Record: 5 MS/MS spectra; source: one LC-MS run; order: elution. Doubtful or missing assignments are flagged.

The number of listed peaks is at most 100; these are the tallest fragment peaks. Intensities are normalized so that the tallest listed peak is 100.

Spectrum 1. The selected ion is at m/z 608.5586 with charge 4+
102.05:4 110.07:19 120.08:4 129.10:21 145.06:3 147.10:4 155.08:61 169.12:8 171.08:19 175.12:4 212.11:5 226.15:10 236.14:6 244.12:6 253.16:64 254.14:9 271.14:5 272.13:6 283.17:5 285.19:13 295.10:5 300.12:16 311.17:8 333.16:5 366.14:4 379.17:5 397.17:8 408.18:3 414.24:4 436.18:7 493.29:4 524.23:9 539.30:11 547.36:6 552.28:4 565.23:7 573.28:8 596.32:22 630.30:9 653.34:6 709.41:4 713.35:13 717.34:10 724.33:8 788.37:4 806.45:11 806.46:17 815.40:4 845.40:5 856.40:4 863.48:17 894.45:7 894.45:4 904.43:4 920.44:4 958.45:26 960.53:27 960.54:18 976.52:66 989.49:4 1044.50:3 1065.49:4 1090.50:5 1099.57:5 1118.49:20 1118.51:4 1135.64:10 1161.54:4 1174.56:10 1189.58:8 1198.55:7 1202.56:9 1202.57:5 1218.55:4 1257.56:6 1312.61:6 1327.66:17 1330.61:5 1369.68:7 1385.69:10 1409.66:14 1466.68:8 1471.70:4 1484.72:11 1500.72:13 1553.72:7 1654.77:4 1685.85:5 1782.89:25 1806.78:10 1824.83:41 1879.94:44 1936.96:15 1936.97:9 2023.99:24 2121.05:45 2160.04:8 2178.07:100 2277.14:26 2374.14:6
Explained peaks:
- 175.12: y1
- 539.30: y5
- 596.32: y6
- 806.45: y8
- 863.48: y9
- 976.52: y10
- 1385.69: y15
- 1500.72: y16
- 1685.85: y18
- 1782.89: y19
- 1879.94: y20
- 1936.96: y21
- 2023.99: y22
- 2121.05: y23
- 2178.07: y24
- 2277.14: y25
- 155.08: b2
- 311.17: b4
- 552.28: b7
- 2160.04: b25
- 236.14: b3-18
- 110.07: imm(H)
Peptide call: GPVGPSGPPGKDGASGHP(ox)GPIGPP(ox)GPR
Certainty: low, 40%
Competing matches: GPVGPSGPP(ox)GKDGASGHPGPIGPP(ox)GPR [very low, 15%]; GPVGPSGPPGKDGASGHP(ox)GPIGPPGP(ox)R [very low, 10%]
Localization is not certain.

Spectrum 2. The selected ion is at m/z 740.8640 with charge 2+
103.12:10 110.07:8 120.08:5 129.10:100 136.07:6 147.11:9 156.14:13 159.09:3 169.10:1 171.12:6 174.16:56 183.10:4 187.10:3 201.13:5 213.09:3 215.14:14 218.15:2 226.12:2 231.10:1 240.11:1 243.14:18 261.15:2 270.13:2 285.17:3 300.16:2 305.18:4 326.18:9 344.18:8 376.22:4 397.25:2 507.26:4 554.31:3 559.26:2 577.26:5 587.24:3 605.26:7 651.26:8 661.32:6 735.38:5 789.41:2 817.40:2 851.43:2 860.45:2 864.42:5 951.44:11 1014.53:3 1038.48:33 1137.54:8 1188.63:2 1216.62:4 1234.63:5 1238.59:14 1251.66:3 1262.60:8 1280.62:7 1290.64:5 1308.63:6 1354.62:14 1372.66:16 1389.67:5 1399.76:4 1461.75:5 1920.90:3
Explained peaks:
- 147.11: y1
- 218.15: y2
- 305.18: y3
- 376.22: y4
- 507.26: y5
- 735.38: y7
- 864.42: y8
- 951.44: y9
- 1038.48: y10
- 1137.54: y11
- 1238.59: y12
- 243.14: b2
- 344.18: b3
- 129.10: y1-18
- 201.13: y2-17
- 326.18: b3-18
- 215.14: a2
Peptide call: IETVSSEDLMASAK
Certainty: high, 99%
Elemental formula: C61H105N15O25S | Bonds covered: 11 of 13 | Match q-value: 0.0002

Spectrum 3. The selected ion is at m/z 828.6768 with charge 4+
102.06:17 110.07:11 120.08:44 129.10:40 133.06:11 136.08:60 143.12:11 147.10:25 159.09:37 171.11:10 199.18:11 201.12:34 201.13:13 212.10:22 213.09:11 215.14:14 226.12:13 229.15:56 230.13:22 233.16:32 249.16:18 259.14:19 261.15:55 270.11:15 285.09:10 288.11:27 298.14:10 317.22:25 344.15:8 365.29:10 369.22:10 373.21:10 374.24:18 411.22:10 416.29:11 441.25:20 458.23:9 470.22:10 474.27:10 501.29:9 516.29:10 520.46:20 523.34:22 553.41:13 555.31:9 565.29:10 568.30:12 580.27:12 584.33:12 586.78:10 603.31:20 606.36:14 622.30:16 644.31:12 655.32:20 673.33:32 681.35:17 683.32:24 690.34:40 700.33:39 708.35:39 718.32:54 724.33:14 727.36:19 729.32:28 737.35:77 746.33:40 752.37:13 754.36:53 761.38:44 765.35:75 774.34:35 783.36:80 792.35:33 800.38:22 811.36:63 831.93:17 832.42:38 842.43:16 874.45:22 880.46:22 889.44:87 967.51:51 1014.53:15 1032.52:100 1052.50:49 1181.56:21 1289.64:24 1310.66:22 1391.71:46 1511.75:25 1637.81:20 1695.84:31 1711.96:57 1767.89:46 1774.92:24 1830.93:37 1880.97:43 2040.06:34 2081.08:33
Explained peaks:
- 474.27: y4
- 603.31: y5
- 761.38: y7
- 832.42: y8
- 889.44: y9
- 1052.50: y10
- 1181.56: y11
- 1774.92: b18
- 199.18: a2
- 102.06: imm(E)
- 110.07: imm(H)
- 136.08: imm(Y)
Peptide call: LLGAHIIGPNAGEM(ox)IAEAGLALEYGASAEDIAR via the M+2 peak
Certainty: medium, 70%
Competing matches: LLGAHIIGP(ox)NAGEMIAEAGLALEYGASAEDIAR via the M+2 peak [very low, 15%]
Localization is not certain.

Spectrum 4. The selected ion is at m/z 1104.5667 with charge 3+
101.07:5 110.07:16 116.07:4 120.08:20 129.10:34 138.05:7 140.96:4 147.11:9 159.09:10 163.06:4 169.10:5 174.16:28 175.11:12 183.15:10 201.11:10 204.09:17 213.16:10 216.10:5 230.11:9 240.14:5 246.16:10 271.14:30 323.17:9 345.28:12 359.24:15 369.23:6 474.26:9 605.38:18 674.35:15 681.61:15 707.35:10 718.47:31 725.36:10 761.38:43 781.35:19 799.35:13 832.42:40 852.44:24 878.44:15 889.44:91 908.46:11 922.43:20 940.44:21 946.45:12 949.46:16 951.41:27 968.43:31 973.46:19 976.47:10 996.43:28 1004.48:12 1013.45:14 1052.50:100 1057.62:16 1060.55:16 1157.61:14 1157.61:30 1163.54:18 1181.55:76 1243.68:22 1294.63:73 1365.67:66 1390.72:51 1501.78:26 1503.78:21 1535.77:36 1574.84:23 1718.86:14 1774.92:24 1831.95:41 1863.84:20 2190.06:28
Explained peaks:
- 246.16: y2
- 359.24: y3
- 474.26: y4
- 674.35: y6
- 761.38: y7
- 832.42: y8
- 889.44: y9
- 1052.50: y10
- 1181.55: y11
- 1294.63: y12
- 1365.67: y13
- 1535.77: y15
- 605.38: b6
- 718.47: b7
- 1057.62: b11
- 1243.68: b13
- 1390.72: b14
- 1574.84: b16
- 852.44: b17(2+)
- 1774.92: b18
- 1831.95: b19
- 1163.54: y11-18
- 216.10: int(GAS)
- 230.11: int(ASA)
- 110.07: imm(H)
Peptide call: LLGAHIIGPNAGEM(ox)IAEAGLALEYGASAEDIAR via the M+2 peak
Certainty: high, 99%
Elemental formula: C144H233N39O48S | Bonds covered: 20 of 32 | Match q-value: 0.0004

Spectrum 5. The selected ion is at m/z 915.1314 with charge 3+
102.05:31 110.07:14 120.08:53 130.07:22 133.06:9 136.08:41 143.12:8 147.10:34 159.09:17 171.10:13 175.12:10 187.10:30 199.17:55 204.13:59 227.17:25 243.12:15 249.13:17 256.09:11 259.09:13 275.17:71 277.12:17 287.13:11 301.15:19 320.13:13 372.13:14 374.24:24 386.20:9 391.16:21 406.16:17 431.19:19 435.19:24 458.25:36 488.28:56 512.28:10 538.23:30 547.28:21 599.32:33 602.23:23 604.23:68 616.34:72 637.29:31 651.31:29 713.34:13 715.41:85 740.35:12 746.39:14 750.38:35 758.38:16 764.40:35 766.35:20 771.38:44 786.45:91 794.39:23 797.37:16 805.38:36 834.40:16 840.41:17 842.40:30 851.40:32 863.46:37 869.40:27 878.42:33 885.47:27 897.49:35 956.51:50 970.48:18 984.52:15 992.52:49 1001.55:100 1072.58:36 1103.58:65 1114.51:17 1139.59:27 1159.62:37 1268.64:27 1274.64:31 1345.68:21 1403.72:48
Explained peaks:
- 204.13: y2
- 275.17: y3
- 374.24: y4
- 488.28: y5
- 616.34: y6
- 715.41: y7
- 786.45: y8
- 1001.55: y10
- 1072.58: y11
- 1159.62: y12
- 1274.64: y13
- 1345.68: y14
- 227.17: b2
- 764.40: b7
- 863.46: b8
- 992.52: b9
- 1139.59: b10
- 1268.64: b11
- 897.49: y9-17
- 984.52: y10-17
- 599.32: b6-18
- 746.39: b7-18
- 259.09: int(EE)
- 287.13: int(ASQ)
- 320.13: int(N(deam)GF)
- 391.16: int(N(deam)GFA)
- 406.16: int(EFE)
- 102.05: imm(E)
- 120.08: imm(F)
Peptide call: ILN(deam)GFAFVEFEEADSASQAVQNVAGK via the M+1 peak
Certainty: fairly high, 90%
Elemental formula: C122H184N30O42 | Bonds covered: 18 of 25

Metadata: Cleaved with trypsin.